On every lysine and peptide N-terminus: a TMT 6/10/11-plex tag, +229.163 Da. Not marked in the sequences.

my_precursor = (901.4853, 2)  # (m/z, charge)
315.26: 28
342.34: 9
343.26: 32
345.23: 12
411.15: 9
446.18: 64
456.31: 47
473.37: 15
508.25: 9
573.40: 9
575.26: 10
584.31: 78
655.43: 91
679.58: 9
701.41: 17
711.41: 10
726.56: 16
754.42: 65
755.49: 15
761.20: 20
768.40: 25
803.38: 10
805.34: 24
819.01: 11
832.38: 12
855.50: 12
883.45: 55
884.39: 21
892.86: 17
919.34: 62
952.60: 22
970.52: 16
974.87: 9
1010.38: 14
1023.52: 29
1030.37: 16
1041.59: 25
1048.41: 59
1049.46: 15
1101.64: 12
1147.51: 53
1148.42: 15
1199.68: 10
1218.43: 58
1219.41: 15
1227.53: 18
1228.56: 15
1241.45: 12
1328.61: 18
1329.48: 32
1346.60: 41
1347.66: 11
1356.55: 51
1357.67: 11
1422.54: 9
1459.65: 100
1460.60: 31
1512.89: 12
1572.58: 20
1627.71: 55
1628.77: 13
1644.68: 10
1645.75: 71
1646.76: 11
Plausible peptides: {"ILQAVESAWEGVDR": "high, 99%"}
Elemental formula: C77[13C]4H129N20[15N]O25 | Monoisotopic mass: 1800.9573 Da | Error: -0.7 ppm | Matched intensity: 77% | Bonds covered: 12 of 13 | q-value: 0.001 | From protein: Activating signal cointegrator 1 complex subunit 2 (ASCC2, Q9H1I8) | Position in protein: 395-408 | Protein's organism: Homo sapiens | Observed mass: 1800.956 Da
Ion assignments:
315.26,a1+
343.26,b1+
446.18,y4+
456.31,b2+
575.26,y5+
584.31,b3+
655.43,b4+
754.42,b5+
755.49,b5+ isotope
761.20,y6+
832.38,y7+
855.50,a6+
883.45,b6+
884.39,b6+ isotope
919.34,y8+
952.60,b7-H2O+
970.52,b7+
1023.52,b8-H2O+
1030.37,y9-H2O+
1041.59,b8+
1048.41,y9+
1049.46,y9+ isotope
1147.51,y10+
1148.42,y10+ isotope
1199.68,a9+
1218.43,y11+
1219.41,y11+ isotope
1227.53,b9+
1228.56,b9+ isotope
1328.61,y12-H2O+ or a10+
1346.60,y12+
1347.66,y12+ isotope
1356.55,b10+
1357.67,b10+ isotope
1459.65,y13+
1460.60,y13+ isotope
1512.89,b12+
1627.71,b13+
1628.77,b13+ isotope

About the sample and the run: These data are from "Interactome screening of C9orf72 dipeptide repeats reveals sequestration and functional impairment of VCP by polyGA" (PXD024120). This sample is of Homo sapiens origin. Recorded for this sample: strain: HEK293T; material: cells; extract: streptavidin pull-down of biotinylated proteins; mixed conditions: BioID2 alone, BioID2-polyGP, -polyGA, -polyPA, -polyGR, -polyPR, pools. The enzyme used for digestion was trypsin. Recorded with CID fragmentation (instrument: Orbitrap Fusion Lumos). Fragment masses are of low resolution, good to about 0.5 m/z.